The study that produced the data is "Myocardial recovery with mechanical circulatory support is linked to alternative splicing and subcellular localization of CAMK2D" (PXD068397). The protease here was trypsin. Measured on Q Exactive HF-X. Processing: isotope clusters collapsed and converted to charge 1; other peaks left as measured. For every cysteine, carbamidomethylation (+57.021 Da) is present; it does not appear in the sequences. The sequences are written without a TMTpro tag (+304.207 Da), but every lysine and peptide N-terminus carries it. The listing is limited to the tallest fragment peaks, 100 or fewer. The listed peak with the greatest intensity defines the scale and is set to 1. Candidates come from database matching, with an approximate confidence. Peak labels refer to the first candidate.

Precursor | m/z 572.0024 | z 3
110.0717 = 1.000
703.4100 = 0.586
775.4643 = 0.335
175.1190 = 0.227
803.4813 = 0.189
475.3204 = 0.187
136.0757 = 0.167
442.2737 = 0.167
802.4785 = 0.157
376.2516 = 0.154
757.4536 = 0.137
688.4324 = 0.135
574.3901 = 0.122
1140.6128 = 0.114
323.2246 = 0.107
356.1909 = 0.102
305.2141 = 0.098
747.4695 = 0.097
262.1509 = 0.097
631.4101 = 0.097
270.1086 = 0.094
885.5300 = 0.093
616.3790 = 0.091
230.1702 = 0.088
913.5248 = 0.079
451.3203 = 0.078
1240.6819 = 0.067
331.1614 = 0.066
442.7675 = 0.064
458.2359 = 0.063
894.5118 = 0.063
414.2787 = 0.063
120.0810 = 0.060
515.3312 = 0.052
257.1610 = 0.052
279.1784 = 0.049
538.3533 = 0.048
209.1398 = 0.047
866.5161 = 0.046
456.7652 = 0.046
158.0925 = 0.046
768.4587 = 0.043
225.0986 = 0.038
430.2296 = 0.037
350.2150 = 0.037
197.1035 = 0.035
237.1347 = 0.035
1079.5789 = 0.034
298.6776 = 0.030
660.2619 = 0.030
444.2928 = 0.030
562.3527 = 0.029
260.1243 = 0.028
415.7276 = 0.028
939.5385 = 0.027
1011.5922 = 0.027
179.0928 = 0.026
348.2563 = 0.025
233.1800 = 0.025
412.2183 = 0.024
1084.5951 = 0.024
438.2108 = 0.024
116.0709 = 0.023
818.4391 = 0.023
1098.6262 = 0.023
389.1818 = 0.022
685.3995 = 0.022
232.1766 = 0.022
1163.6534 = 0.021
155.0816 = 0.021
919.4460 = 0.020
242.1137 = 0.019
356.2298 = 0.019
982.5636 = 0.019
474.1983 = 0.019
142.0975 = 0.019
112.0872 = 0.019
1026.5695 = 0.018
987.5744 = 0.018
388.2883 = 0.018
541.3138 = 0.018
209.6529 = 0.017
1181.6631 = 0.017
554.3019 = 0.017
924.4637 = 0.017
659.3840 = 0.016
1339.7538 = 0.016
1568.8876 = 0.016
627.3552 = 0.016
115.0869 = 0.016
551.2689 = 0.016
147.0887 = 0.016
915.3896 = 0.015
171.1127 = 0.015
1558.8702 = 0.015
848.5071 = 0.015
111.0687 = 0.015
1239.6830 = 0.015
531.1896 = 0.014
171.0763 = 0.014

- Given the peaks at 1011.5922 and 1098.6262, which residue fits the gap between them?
  The difference is 87.0340, which corresponds to serine (S), residue mass 87.0320.

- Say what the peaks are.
  110.0717: H immonium, 112.0872: R-NH3 immonium, 158.0925: y1-NH3, 171.1127: int AV, 175.1190: y1, 197.1035: int SH-CO, 209.1398: int HV-CO, 225.0986: int SH, 237.1347: int HV, 242.1137: int STA-H2O, 257.1610: y2-NH3, 260.1243: int STA, 305.2141: whole tag, 331.1614: int STAA, 348.2563: a1, 356.2298: y3-NH3, 376.2516: b1, 444.2928: y4, 456.7652: b7++, 475.3204: b2, 515.3312: y5, 574.3901: b3, 616.3790: y6, 631.4101: b4, 685.3995: y7-H2O, 688.4324: b5, 703.4100: y7, 747.4695: a6, 757.4536: b6-H2O, 775.4643: b6, 802.4785: y8, 894.5118: b7-H2O, 939.5385: y9, 1011.5922: b8, 1026.5695: y10, 1098.6262: b9, 1140.6128: y12, 1181.6631: b10-H2O, 1239.6830: y13

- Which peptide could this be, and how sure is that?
    AVVGGSHVSTAAVVR, probability 0.99